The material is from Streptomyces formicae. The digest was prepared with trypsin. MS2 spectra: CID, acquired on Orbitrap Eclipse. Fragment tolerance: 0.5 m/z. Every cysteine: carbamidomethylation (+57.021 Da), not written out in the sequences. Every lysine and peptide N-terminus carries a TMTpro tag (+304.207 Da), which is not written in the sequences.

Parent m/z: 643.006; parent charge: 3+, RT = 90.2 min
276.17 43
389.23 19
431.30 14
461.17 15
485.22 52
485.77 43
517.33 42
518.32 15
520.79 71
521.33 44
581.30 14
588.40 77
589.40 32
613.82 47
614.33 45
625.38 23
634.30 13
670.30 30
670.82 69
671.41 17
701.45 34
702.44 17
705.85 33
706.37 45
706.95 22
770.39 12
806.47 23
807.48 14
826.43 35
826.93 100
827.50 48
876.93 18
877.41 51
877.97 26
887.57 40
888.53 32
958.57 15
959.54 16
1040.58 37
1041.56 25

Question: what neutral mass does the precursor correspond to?
Take the m/z, subtract 1.00728, multiply what remains by 3, and you get 1925.996 Da.

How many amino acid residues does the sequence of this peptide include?
13 residues.

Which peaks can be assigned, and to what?
276.17 is y2 +TR, 389.23 is y3 +L, 517.33 is y4 +Q, 588.40 is y5 +A, 701.45 is y6 +L, 887.57 is y7 +W, 958.57 is y8 +A, 625.38 is y10²⁺ +QY, 581.30 is b2 +M[Oxidation]E, 806.47 is b4 +PQ, 1040.58 is b6 +YA, 520.79 is b6²⁺, 613.82 is b7²⁺ +W, 670.82 is b8²⁺ +L, 705.85 is b9²⁺ +A, 826.43 is b11²⁺ +QL, 877.41 is b12²⁺ +T, 518.32 is y4 iso1, 589.40 is y5 iso1, 702.44 is y6 iso1, 807.48 is b4 iso1, 1041.56 is b6 iso1

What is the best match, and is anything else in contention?
M[Oxidation]EPQYAWLAQLTR - 0.99

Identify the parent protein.
phosphoserine phosphatase (KY5_1405c, A0A291Q4J3), residues 175 to 187.

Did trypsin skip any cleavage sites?
No.